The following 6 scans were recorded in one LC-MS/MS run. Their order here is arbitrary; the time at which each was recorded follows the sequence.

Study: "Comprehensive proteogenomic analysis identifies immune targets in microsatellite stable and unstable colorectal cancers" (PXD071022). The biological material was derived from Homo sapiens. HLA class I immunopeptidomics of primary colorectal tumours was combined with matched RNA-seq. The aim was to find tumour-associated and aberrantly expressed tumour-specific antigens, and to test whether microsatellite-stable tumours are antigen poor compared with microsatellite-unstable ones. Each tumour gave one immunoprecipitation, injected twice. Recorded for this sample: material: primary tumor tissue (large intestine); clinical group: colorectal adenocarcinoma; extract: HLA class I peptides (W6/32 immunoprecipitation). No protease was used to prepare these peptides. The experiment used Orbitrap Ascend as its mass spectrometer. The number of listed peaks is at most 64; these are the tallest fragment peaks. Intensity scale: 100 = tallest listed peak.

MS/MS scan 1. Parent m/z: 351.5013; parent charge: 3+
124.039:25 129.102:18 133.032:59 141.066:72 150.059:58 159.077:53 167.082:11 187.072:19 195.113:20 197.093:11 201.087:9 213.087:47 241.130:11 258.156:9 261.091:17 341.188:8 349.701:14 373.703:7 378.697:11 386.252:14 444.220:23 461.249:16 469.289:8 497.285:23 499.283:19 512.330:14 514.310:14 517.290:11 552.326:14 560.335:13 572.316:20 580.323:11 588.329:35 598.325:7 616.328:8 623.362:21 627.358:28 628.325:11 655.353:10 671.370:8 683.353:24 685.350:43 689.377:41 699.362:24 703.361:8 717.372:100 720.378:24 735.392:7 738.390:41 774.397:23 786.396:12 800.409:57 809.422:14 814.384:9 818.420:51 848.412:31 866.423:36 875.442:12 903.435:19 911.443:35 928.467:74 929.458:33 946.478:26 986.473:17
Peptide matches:
1) GETRKMAEM | 99%
Peak annotations: [(150.06, "y1"), (866.42, "y7"), (187.07, "b2"), (444.22, "b4"), (572.32, "b5"), (703.36, "b6"), (774.40, "b7"), (903.44, "b8"), (261.09, "y2-H2O"), (848.41, "y7-H2O"), (685.35, "b6-H2O"), (378.70, "b7-H2O++"), (159.08, "a2"), (875.44, "a8"), (386.25, "int TRK"), (517.29, "int TRKM")]
Elution time: 22.3 minutes

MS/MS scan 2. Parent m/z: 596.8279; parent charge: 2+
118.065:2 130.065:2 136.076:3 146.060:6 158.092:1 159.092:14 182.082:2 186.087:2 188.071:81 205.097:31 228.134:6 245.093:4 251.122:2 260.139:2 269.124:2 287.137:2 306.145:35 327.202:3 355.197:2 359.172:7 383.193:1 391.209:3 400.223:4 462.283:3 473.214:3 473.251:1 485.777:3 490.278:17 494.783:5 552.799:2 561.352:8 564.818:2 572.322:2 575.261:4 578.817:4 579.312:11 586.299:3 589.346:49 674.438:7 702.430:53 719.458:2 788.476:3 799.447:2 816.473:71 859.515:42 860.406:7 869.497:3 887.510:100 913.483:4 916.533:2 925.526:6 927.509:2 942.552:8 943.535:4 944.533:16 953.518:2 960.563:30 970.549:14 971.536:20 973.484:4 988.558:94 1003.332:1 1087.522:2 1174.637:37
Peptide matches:
1) RYAVVLNATW | 99%
Peak annotations: [(205.10, "y1"), (306.15, "y2"), (391.21, "b3"), (490.28, "b4"), (589.35, "b5"), (702.43, "b6"), (816.47, "b7"), (887.51, "b8"), (988.56, "b9"), (494.78, "b9++"), (359.17, "y3-H2O"), (473.21, "y4-H2O"), (586.30, "y5-H2O"), (473.25, "b4-NH3"), (572.32, "b5-NH3"), (799.45, "b7-NH3"), (400.22, "b7-NH3++"), (869.50, "b8-H2O"), (970.55, "b9-H2O"), (971.54, "b9-NH3"), (485.78, "b9-H2O++"), (462.28, "a4"), (561.35, "a5"), (674.44, "a6"), (788.48, "a7"), (859.52, "a8"), (960.56, "a9"), (158.09, "int NA-CO"), (186.09, "int NA"), (228.13, "int LN"), (269.12, "int NAT-H2O"), (287.14, "int NAT"), (327.20, "int VLN"), (136.08, "immonium Y"), (159.09, "immonium W")]
Elution time: 90.2 minutes

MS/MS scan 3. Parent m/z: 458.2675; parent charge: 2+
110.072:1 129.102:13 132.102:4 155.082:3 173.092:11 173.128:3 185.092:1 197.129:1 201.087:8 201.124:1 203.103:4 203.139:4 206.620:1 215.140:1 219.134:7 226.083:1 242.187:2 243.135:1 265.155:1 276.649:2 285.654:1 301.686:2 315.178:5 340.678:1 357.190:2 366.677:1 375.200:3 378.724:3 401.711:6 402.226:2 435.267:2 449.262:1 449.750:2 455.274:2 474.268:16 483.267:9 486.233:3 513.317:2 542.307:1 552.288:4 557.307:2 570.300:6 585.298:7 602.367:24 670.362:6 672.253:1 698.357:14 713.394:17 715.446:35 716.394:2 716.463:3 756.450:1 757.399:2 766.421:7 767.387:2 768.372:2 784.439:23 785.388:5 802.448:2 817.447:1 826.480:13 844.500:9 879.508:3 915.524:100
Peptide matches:
1) AEREVKAL | 99%
Peak annotations: [(132.10, "y1"), (203.14, "y2"), (715.45, "y6"), (844.50, "y7"), (201.09, "b2"), (357.19, "b3"), (486.23, "b4"), (585.30, "b5"), (713.39, "b6"), (784.44, "b7"), (826.48, "y7-H2O"), (766.42, "b7-H2O"), (173.09, "a2"), (557.31, "a5"), (449.26, "parent-H2O++"), (449.75, "parent-NH3++"), (915.52, "parent"), (513.32, "int REVK")]
Elution time: 23.0 minutes

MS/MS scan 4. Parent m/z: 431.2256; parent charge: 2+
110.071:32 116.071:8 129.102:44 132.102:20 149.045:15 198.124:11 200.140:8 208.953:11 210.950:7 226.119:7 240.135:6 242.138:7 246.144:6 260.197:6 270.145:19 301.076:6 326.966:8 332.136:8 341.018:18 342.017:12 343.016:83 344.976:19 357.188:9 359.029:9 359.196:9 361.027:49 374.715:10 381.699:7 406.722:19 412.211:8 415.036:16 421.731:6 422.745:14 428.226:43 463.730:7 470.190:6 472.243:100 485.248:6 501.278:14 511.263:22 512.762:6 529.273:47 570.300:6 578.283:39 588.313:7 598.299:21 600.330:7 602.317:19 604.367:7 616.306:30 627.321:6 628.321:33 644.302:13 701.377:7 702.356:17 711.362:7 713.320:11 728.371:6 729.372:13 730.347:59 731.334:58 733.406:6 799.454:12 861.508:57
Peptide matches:
1) REAATSNL | 99%
Peak annotations: [(132.10, "y1"), (246.14, "y2"), (357.19, "b3"), (428.23, "b4"), (529.27, "b5"), (616.31, "b6"), (730.35, "b7"), (511.26, "b5-H2O"), (598.30, "b6-H2O"), (713.32, "b7-NH3"), (501.28, "a5"), (588.31, "a6"), (702.36, "a7")]
Elution time: 21.5 minutes

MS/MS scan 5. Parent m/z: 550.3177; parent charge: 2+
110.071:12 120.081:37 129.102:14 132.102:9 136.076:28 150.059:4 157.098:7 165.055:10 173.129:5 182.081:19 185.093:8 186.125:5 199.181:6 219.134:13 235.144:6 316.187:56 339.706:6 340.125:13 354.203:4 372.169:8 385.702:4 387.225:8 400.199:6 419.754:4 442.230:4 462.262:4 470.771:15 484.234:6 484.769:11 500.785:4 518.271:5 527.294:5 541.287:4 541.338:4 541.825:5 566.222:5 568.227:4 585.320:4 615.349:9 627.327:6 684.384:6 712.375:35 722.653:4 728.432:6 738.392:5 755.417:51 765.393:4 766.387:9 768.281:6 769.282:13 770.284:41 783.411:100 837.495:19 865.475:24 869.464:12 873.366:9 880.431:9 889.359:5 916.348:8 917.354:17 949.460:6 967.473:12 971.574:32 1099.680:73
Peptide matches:
1) VYHNLKNVI | 99%
Peak annotations: [(132.10, "y1"), (837.50, "y7"), (500.79, "y8++"), (400.20, "b3"), (627.33, "b5"), (755.42, "b6"), (869.46, "b7"), (484.77, "b8++"), (738.39, "b6-NH3"), (235.14, "a2"), (110.07, "immonium H"), (136.08, "immonium Y")]
Elution time: 50.8 minutes

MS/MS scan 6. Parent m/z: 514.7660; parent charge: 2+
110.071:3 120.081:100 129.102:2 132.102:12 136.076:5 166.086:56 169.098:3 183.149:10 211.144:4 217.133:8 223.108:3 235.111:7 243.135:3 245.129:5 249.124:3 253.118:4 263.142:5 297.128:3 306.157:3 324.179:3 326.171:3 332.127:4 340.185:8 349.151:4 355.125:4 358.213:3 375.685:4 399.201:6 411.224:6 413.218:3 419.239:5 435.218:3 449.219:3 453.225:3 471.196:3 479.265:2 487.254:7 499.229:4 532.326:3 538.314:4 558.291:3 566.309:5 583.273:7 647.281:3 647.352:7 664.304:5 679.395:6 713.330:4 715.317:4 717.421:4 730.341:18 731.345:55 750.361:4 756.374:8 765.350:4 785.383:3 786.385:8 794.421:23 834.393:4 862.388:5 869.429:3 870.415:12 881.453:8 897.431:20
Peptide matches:
1) FPAHILDCL | 99%
Peak annotations: [(132.10, "y1"), (235.11, "y2"), (881.45, "y8"), (245.13, "b2"), (453.23, "b4"), (566.31, "b5"), (679.40, "b6"), (794.42, "b7"), (897.43, "b8"), (449.22, "b8++"), (332.13, "y3-H2O"), (558.29, "y5-H2O"), (435.22, "b4-H2O"), (217.13, "a2"), (538.31, "a5"), (306.16, "int PAH"), (419.24, "int PAHI"), (479.27, "int HILD"), (532.33, "int PAHIL"), (647.35, "int PAHILD"), (110.07, "immonium H"), (120.08, "immonium F")]
Elution time: 109.1 minutes